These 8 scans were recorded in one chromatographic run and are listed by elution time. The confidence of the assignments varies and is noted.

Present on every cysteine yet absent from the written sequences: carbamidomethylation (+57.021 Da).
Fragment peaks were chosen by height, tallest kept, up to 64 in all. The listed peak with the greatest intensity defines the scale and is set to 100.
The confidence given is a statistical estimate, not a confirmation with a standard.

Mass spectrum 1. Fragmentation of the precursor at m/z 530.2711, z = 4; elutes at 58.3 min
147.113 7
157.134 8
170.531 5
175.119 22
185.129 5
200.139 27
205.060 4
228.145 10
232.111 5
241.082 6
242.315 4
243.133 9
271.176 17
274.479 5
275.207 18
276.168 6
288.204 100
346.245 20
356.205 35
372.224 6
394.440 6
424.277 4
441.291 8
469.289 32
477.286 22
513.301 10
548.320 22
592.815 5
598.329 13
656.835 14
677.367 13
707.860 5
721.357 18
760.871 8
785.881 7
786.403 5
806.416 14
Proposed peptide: no confident match

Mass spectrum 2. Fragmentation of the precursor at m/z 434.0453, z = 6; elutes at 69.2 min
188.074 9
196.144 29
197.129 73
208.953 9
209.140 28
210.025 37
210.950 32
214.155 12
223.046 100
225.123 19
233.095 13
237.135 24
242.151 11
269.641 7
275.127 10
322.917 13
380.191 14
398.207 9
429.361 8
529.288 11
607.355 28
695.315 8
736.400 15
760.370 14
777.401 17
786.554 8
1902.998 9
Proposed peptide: none found

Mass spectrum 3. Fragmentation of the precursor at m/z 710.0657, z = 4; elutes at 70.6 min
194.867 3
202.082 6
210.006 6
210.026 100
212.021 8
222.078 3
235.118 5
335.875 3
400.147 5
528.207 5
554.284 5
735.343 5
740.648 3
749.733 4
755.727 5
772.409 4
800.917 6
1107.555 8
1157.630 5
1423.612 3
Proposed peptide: no reliable match

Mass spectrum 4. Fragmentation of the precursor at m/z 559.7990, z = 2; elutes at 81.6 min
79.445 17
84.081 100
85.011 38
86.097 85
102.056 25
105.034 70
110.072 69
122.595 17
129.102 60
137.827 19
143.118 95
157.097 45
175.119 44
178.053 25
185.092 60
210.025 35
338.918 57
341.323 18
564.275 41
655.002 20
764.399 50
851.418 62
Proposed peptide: unassigned

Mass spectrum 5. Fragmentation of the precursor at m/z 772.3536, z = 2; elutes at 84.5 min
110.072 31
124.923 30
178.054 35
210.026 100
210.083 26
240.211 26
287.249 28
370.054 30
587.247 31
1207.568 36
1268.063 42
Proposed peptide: no confident match

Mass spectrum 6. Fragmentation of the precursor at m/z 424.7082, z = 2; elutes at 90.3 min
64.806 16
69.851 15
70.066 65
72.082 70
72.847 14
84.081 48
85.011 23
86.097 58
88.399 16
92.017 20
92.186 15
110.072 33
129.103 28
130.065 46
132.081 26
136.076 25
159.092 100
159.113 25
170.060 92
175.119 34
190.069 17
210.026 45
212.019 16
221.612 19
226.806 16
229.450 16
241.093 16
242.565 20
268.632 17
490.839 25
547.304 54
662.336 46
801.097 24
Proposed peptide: unknown

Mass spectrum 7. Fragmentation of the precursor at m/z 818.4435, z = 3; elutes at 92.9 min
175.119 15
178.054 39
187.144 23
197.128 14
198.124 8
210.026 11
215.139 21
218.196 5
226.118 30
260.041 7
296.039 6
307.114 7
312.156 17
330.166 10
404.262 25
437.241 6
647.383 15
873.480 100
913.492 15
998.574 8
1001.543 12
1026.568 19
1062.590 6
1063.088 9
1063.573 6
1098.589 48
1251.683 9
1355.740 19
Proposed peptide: GLSAVAIGSVPGGAAFFVGYDLTKR
Probability: 0.25
Ions assigned: y1 (175.119), y3 (404.262), y9 (1098.589), y21 2+ (1063.088), b16 (1355.740), internal DLT-H2O (312.156), internal DLT (330.166)

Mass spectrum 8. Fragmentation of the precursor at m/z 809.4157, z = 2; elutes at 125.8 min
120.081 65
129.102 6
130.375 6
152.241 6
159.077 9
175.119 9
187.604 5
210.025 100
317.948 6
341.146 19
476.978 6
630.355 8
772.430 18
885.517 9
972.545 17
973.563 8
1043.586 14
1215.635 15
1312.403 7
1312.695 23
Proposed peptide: unidentified

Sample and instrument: Species listed for the study: Leishmania tarentolae and Trypanosoma cruzi cruzi. Proteolytic enzyme: trypsin. MS instrument: Q Exactive.